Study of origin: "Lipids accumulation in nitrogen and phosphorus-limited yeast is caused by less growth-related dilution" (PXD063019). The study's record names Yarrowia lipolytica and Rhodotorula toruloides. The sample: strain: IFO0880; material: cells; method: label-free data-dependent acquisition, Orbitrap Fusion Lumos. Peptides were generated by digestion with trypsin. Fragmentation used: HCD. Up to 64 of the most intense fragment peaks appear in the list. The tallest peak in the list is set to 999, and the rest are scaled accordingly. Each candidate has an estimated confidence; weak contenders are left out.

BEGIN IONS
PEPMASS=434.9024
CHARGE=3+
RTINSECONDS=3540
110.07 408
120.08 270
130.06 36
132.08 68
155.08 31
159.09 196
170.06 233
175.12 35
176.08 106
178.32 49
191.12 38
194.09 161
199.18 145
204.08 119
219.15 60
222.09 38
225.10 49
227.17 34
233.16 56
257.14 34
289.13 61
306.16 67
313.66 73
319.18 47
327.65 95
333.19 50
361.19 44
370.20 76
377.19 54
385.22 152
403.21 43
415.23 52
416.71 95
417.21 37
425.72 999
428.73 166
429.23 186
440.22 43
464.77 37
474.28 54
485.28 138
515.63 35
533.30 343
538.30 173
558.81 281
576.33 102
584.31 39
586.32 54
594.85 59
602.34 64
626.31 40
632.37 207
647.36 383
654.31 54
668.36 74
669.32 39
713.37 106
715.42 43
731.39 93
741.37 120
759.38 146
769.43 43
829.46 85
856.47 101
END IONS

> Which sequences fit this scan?
WFLSHVVTGTR, 0.99

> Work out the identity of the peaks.
175.12 = y1, 333.19 = y3, 533.30 = y5, 632.37 = y6, 769.43 = y7, 385.22 = y7^2, 856.47 = y8, 428.73 = y8^2, 485.28 = y9^2, 558.81 = y10^2, 417.21 = y4-NH3, 306.16 = a2, 429.23 = precursor-NH3^3, 110.07 = imm(H), 120.08 = imm(F), 159.09 = imm(W)

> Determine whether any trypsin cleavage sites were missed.
It has none.